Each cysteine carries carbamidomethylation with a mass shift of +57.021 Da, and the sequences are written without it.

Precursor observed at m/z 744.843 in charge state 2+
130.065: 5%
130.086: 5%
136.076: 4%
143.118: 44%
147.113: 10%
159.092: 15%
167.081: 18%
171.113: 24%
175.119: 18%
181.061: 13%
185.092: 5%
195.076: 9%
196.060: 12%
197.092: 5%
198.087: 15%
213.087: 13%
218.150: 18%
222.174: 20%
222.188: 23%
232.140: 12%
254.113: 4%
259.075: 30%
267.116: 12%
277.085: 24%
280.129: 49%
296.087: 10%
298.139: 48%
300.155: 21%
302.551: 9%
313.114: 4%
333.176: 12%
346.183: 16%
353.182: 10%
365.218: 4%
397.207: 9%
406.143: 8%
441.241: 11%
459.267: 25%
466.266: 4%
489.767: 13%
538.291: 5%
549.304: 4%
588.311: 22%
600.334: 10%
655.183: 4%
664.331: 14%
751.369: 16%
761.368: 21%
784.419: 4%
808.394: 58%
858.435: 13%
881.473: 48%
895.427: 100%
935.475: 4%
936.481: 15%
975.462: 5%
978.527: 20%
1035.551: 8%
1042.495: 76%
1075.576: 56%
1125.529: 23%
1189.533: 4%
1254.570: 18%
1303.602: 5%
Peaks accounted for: y1 at 175.119, y2 at 232.140, y3 at 346.183, y4 at 459.267, y5 at 588.311, y6 at 751.369, y7 at 808.394, y8 at 895.427, y9 at 1042.495, y10 at 1189.533, b2 at 171.113, b3 at 300.155, y10-CH4SO at 1125.529, y11-CH4SO at 1254.570, a2 at 143.118, immonium Y at 136.076
Possible sequences:
- AVEM[Oxidation]FSGYELNGR | 99%
Mods: oxidation on M4
Molecular formula: C64H97N17O22S
Backbone bonds with an ion: 11 of 12
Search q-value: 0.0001
Source protein: RRM domain-containing protein (KK1_011575, A0A151TE70)
Residues: 157-169
Species: Cajanus cajan
Precursor neutral mass: 1487.671 Da
Order not shown by the fragments: A1-V2

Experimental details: The origin of the sample is Cajanus cajan. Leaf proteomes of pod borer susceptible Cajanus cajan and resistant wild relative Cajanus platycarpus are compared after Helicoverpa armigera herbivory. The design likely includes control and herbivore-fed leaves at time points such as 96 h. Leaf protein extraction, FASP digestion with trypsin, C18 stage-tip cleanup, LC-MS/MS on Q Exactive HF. The sample: material: leaf. The protease used was trypsin. MS used: Q Exactive HF.